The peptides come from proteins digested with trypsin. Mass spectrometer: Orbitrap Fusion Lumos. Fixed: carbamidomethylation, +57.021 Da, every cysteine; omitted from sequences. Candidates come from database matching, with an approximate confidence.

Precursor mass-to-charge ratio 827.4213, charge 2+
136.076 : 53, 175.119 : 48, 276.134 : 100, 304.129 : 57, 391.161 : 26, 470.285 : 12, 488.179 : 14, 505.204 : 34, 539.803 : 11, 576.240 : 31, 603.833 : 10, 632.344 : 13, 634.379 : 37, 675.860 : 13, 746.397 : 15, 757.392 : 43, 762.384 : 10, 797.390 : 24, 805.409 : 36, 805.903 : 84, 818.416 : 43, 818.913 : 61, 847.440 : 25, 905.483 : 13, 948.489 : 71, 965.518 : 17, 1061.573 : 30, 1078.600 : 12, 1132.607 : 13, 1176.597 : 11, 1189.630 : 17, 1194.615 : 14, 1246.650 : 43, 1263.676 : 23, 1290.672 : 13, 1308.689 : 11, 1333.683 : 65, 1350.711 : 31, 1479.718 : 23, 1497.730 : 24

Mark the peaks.
y1 +R = 175.119 | y5 = 634.379 | y8 +TTE = 965.518 | y9 +I = 1078.600 | y9^2 = 539.803 | y11^2 +GA = 603.833 | y12 +G = 1263.676 | y12^2 = 632.344 | y13 +S = 1350.711 | y13^2 = 675.860 | y14^2 +Y = 757.392 | b2 +(+26.02)-NY = 304.129 | b3 +S = 391.161 | b5 +GG = 505.204 | b6 +A = 576.240 | b14 = 1479.718 | y4-NH3 = 470.285 | y6-NH3 = 746.397 | y7-NH3 = 847.440 | y8-NH3 = 948.489 | y9-NH3 = 1061.573 | y10-NH3 = 1132.607 | y11-NH3 = 1189.630 | y12-NH3 = 1246.650 | y13-NH3 = 1333.683 | b5-NH3 = 488.179 | a2 = 276.134 | p-H2O^2 = 818.416 | p-NH3^2 = 818.913 | imm Y = 136.076

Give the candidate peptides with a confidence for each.
(+26.02)-NYSGGAITTEFGVRR - 90%

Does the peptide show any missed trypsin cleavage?
1, C-terminal to R14.